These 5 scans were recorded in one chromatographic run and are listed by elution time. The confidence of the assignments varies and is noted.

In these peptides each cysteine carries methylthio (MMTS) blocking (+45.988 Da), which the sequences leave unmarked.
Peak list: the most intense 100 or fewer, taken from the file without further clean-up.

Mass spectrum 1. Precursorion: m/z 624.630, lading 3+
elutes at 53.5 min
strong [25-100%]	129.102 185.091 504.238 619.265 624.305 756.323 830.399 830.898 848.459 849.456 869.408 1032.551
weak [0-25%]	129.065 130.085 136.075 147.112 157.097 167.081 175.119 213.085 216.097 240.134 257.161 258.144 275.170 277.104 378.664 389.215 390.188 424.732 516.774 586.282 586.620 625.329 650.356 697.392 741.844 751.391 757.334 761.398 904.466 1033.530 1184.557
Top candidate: DPPSYKDTVLHDNN[+0.9840]QK (tentative); DPPSYKDTVLHDN[+0.9840]NQK (tentative)
The peaks do not settle the modification site.
From protein: Arrestin-related trafficking adapter 3 (ALY2, P47029); Taxon: Saccharomyces cerevisiae; Precursor neutral mass: 1870.868 Da
Identified fragments, taking the likeliest candidate: y_1-H2O (129.102), y_1-NH3 (130.085), imm(Y) (136.075), y_1 (147.112), a_2 (185.091), b_2 (213.085), y_2-H2O (257.161), y_2-NH3 (258.144), y_2 (275.170), y_6²⁺ (378.664), y_4 (504.238), y_15³⁺ (586.282), y_15³⁺ isotope (586.620), y_5 (619.265), b_13²⁺ (741.844), y_6 (756.323), y_14²⁺ (830.399), y_14²⁺ isotope (830.898), y_7 (869.408), y_10 (1184.557)

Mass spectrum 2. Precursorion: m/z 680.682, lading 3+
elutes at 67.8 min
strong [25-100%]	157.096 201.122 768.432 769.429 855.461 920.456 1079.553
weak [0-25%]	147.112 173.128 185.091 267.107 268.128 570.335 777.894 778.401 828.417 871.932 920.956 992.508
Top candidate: ISPSTSSTSISHSPTPANLR (fairly confident)
Explained intensity: 92%; From protein: Protein LDB19 (LDB19, Q12502); Taxon: Saccharomyces cerevisiae; Precursor neutral mass: 2039.024 Da; Specificity: one end was not made by the enzyme
Identified fragments: int SP-CO (157.096), a_2 (173.128), int SP (185.091), b_2 (201.122), y_5 (570.335), y_7 (768.432), y_7 isotope (769.429), y_15²⁺ (777.894), y_15²⁺ isotope (778.401), y_16²⁺ (828.417), y_8 (855.461), y_17²⁺ (871.932), y_18²⁺ (920.456), y_18²⁺ isotope (920.956), y_10 (1079.553)

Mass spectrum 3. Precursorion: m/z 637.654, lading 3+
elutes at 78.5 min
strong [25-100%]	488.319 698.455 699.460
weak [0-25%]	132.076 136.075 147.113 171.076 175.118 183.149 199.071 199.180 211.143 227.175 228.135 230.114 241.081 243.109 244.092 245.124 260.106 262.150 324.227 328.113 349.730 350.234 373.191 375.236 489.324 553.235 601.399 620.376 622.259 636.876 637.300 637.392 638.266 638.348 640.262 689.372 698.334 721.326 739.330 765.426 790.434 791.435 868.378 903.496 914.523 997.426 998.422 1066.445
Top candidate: TQAHN[+0.9840]SVEESEPIIISR (fairly confident)
Explained intensity: 71%; From protein: Arrestin-related trafficking adapter 3 (ALY2, P47029); Taxon: Saccharomyces cerevisiae; Precursor neutral mass: 1909.940 Da
Identified fragments: y_1 (175.118), int PI-CO (183.149), int II-CO (199.180), int PI (211.143), int II (227.175), b_2 (230.114), y_2-NH3 (245.124), y_2 (262.150), int PII (324.227), y_6²⁺ (349.730), y_6²⁺ isotope (350.234), y_3 (375.236), y_4 (488.319), y_4 isotope (489.324), b_5 (553.235), y_5 (601.399), b_6-H2O (622.259), b_6 (640.262), y_6 (698.455), y_6 isotope (699.460), b_7-H2O (721.326), b_7 (739.330), b_8 (868.378), y_8 (914.523), b_9 (997.426), b_9 isotope (998.422), b_10-H2O (1066.445)

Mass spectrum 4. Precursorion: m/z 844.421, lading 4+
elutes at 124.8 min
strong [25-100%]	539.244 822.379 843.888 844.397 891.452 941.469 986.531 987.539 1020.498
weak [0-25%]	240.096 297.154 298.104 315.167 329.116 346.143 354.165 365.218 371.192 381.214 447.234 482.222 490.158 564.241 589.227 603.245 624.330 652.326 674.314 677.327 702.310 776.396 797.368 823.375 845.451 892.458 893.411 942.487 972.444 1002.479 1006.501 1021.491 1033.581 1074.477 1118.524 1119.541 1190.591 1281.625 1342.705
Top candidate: INSIAIQENGTIEGGKLDNGEDVLAPYDHYK with an M+1 precursor (tentative)
Precursor neutral mass: 3373.655 Da (M+1 peak)
Identified fragments: b_3-H2O (297.154), b_3 (315.167), y_5-H2O²⁺ (354.165), y_3 (447.234), y_6 (822.379), y_6 isotope (823.375), y_7 (893.411), y_8 (1006.501), y_28³⁺ (1020.498)

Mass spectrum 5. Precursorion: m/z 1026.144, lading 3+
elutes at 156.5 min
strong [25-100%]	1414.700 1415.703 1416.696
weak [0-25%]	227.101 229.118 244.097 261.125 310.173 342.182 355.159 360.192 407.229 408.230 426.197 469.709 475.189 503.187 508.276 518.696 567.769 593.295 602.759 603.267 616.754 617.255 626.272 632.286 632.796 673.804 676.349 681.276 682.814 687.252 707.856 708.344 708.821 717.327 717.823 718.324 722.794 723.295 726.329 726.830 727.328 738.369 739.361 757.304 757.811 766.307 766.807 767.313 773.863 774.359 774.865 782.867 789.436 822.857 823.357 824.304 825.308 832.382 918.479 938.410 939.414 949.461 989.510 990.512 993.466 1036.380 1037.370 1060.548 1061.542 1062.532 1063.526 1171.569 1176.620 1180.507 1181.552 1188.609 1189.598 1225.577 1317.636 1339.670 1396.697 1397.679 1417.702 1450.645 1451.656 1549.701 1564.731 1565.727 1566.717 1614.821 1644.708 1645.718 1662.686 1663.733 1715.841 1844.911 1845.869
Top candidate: RFS[+79.9663]SEHPDPVETSIPEQAAEIAEELSK (tentative); RFSS[+79.9663]EHPDPVETSIPEQAAEIAEELSK (tentative)
The peaks do not settle the modification site.
From protein: Pre-mRNA-splicing factor ATP-dependent RNA helicase PRP43 (PRP43, P53131); Taxon: Saccharomyces cerevisiae; Precursor neutral mass: 3075.410 Da
Identified fragments, taking the likeliest candidate: int PE (227.101), int VE (229.118), int PEQ (355.159), int PEQA (426.197), b_8-H3PO4²⁺ (469.709), b_8²⁺ (518.696), b_10-H3PO4²⁺ (567.769), b_10²⁺ (616.754), b_10²⁺ isotope (617.255), int PEQAAE (626.272), b_11-H3PO4²⁺ (632.286), y_6 (676.349), b_11²⁺ (681.276), b_12-H3PO4²⁺ (682.814), b_5 (687.252), y_13²⁺ (707.856), b_12-H2O²⁺ (722.794), b_12-H2O²⁺ isotope (723.295), b_6-H3PO4 (726.329), b_6-H3PO4 isotope (727.328), b_13-H2O²⁺ (766.307), b_13-H2O²⁺ isotope (766.807), b_13-H2O²⁺ 2nd isotope (767.313), b_14-H3PO4²⁺ (782.867), y_7 (789.436), b_14-H2O²⁺ (822.857), b_14-H2O²⁺ isotope (823.357), b_6 (824.304), b_6 isotope (825.308), y_8 (918.479), b_8-H3PO4 (938.410), b_8-H3PO4 isotope (939.414), y_9 (989.510), y_9 isotope (990.512), precursor-H3PO4³⁺ (993.466), b_8 (1036.380), y_10 (1060.548), y_10 isotope (1061.542), y_11-NH3 (1171.569), y_11 (1188.609), y_12 (1317.636), y_13-H2O (1396.697), y_13-NH3 (1397.679), y_13 (1414.700), y_13 isotope (1415.703), y_13 2nd isotope (1416.696), y_13 3rd isotope (1417.702), b_14-H3PO4 (1564.731), b_14-H3PO4 isotope (1565.727), y_15 (1614.821), b_14-H2O (1644.708), b_14-H2O isotope (1645.718), b_14 (1662.686), y_16 (1715.841), y_17 (1844.911)

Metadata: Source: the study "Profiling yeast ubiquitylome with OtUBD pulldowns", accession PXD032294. This one is from Saccharomyces cerevisiae. Sample conditions: material: whole cell lysate, affinity pulldown eluate; medium: YPD; time: mid-exponential phase. Protein digestion was performed with trypsin. Instrument | Q Exactive.